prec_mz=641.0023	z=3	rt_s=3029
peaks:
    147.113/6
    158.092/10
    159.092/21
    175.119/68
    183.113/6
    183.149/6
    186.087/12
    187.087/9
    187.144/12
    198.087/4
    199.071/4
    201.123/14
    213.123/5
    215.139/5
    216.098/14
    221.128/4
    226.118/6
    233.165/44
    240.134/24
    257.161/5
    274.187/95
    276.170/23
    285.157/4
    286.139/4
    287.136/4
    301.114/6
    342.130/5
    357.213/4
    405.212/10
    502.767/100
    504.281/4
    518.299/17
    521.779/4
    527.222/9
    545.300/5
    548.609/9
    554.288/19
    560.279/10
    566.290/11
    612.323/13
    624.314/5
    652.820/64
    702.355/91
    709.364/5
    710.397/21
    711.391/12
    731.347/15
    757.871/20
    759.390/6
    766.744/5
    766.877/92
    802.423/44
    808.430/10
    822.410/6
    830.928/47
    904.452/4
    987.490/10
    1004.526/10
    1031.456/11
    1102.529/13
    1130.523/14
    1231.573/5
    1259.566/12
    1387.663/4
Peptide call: LFKEVGQDGQPRYEVR (prob. 99%)
Mods: none | Explained intensity: 74% | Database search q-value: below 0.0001 | Stretches of unproven order: G9-R12, Y13-E14
Peak assignments:
mz,ion
502.77,y8²⁺
274.19,y2
766.88,y13²⁺
702.36,y12²⁺
175.12,y1
652.82,y11²⁺
830.93,y14²⁺
233.17,a2
802.42,y6-NH3
276.17,int. FK
757.87,y13-H2O²⁺
554.29,y14³⁺
518.30,b4
1102.53,y9-NH3
186.09,int. GQ
566.29,y4
560.28,y9²⁺
987.49,y8-NH3
158.09,y1-NH3
1004.53,y8
405.21,int. FKE
226.12,int. QP
301.11,int. GQD
822.41,y14-NH3²⁺
624.31,y10²⁺
257.16,y2-NH3
285.16,int. VGQ
904.45,y15²⁺
357.21,int. KEV
286.14,int. EVG
504.28,int. FKEV

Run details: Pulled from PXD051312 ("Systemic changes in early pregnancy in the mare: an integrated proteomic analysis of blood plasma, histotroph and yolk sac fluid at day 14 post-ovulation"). The sample material stems from Equus caballus. Cleavage enzyme: trypsin. Precursor fragmentation: HCD.